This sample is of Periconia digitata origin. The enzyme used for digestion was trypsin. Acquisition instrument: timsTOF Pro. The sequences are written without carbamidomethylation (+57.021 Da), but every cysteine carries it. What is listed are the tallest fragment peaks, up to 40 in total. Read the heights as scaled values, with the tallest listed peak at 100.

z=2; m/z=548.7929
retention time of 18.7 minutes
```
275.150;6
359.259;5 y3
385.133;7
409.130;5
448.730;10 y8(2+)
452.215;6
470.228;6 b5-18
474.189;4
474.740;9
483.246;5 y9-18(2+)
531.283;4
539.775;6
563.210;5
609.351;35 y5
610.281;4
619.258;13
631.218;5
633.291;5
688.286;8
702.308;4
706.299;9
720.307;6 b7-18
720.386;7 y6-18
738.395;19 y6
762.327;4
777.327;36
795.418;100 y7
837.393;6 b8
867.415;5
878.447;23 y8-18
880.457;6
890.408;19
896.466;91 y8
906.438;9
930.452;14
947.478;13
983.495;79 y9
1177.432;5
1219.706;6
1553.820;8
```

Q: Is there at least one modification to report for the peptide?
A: No.

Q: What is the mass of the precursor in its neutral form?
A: It is 1095.571 Da, since (m/z − 1.00728) × 2 gives that value.

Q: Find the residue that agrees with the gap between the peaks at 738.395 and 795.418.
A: Gap 57.023: glycine (G), residue mass 57.021.

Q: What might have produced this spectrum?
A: LSTGESYVLK
Match probability: 99%

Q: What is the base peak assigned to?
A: Identity of m/z 795.418: y7 - the last 7 residues (GESYVLK), charge 1+.

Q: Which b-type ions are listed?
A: b8.